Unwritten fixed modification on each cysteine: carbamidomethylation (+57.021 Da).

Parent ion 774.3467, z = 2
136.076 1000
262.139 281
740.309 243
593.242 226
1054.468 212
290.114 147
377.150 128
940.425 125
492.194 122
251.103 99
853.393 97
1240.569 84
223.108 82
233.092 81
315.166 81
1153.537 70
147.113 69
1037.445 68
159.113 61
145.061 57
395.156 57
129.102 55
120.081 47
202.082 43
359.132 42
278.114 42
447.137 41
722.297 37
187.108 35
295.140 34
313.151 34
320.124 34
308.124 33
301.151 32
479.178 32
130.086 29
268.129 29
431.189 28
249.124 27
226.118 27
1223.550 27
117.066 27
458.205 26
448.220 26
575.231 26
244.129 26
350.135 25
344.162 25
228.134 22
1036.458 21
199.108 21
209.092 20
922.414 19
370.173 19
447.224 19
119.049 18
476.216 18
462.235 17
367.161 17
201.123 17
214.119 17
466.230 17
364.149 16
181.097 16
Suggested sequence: GSYSVNSLFTDDDK
ID confidence: 99%
Formula: C66H98N16O27
Mass error: +0.1 ppm
Matched peaks:
117.066: a2
120.081: imm. F
129.102: y1-H2O
130.086: y1-NH3
136.076: imm. Y
145.061: b2
147.113: y1
159.113: int(SV-CO)
187.108: int(SV)
201.123: int(SL)
202.082: int(NS)
214.119: int(VN)
223.108: int(SY-CO)
233.092: int(SY-H2O)
244.129: y2-H2O
249.124: int(FT)
251.103: int(SY)
262.139: y2
290.114: b3-H2O
301.151: int(SVN)
308.124: b3
315.166: int(NSL)
364.149: int(FTD)
367.161: a4
395.156: b4
447.137: int(TDDD)
462.235: int(NSLF)
476.216: b5-H2O
479.178: int(FTDD)
492.194: y4
575.231: y5-H2O
593.242: y5
722.297: y6-H2O
740.309: y6
853.393: y7
922.414: y8-H2O
940.425: y8
1036.458: y9-H2O
1037.445: y9-NH3
1054.468: y9
1153.537: y10
1223.550: y11-NH3
1240.569: y11

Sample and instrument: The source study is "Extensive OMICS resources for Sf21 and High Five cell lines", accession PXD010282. Organisms in this study: Spodoptera frugiperda and Trichoplusia ni. Protease: trypsin. Charge deconvolution was applied to those fragments whose charge was readable.